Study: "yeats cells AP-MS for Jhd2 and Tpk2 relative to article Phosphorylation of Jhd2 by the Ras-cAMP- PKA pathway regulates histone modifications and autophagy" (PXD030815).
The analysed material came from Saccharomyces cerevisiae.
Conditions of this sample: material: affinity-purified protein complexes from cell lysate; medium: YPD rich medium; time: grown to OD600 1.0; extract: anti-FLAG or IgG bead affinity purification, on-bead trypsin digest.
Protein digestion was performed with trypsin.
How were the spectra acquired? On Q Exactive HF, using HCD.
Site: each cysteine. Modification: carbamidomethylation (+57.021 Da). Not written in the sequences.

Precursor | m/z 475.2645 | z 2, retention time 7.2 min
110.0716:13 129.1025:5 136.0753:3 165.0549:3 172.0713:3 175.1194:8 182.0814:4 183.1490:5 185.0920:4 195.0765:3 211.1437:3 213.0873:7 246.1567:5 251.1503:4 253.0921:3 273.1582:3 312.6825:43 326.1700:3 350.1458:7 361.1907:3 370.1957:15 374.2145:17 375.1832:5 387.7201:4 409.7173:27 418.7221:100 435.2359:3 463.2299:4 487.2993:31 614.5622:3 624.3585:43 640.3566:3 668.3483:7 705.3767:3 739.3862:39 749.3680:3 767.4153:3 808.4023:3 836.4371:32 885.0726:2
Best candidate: IPDHLQAR [0.99]
Elemental formula: C41H68N14O12
Monoisotopic mass: 948.5141 Da
Precursor mass error: +0.4 ppm
Bond coverage: 7 of 7
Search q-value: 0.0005
Protein: Bifunctional purine biosynthetic protein ADE5,7 (ADE57, P07244)
Location: 711-718
Organism: Saccharomyces cerevisiae
Termini: one end was not made by the enzyme
Order not shown by the fragments: none
Marked peaks:
175.1194,y1+ +R
246.1567,y2+ +A
374.2145,y3+ +Q
487.2993,y4+ +L
624.3585,y5+ +H
312.6825,y5++
739.3862,y6+ +D
370.1957,y6++
836.4371,y7+ +P
418.7221,y7++
211.1437,b2+ +IP
326.1700,b3+ +D
463.2299,b4+ +H
361.1907,y6-H2O++
409.7173,y7-H2O++
183.1490,a2+
435.2359,a4+
185.0920,int. PD-CO
213.0873,int. PD
251.1503,int. HL
253.0921,int. DH
350.1458,int. PDH
110.0716,immonium H